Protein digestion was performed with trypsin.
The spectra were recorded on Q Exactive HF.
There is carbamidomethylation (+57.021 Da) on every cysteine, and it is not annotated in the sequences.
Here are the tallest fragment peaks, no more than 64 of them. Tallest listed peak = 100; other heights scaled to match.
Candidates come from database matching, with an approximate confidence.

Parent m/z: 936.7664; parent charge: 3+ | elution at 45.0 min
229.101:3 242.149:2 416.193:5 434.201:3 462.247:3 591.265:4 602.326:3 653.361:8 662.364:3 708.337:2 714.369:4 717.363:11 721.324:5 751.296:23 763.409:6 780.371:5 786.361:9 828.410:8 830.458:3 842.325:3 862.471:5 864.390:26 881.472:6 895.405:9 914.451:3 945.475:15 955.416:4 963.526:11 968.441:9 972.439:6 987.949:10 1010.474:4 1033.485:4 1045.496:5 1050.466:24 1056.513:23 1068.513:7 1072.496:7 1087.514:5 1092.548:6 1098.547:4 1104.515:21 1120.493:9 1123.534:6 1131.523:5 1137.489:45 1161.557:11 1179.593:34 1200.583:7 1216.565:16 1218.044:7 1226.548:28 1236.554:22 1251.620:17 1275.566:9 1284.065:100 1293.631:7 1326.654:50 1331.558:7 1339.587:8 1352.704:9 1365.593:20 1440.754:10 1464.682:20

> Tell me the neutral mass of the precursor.
Neutral mass = 3 × (m/z − 1.00728) = 2807.277 Da.

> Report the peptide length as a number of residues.
A total of 23 residues.

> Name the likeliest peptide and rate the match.
1. IQDEDNTRPFQVEVSWICEETGR (very strong, 99%)

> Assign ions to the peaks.
- 1284.07: y21 2+
- 1137.49: y9
- 1226.55: y20 2+
- 864.39: y7
- 1050.47: y8
- 751.30: y6
- 1236.55: y10
- 1104.52: y18 2+
- 1365.59: y11
- 1464.68: y12
- 1216.57: b10
- 1275.57: y21-NH3 2+
- 1339.59: y22-NH3 2+
- 1218.04: y20-NH3 2+
- 972.44: b8
- 591.27: y5
- 955.42: b8-NH3
- 242.15: b2
Another precursor seems to contribute: FGTQIFSETVTTVDLSK/2 at m/z 936.98, with b4 434.20, y6 662.36, y7 763.41, y9 963.53, y11 1179.59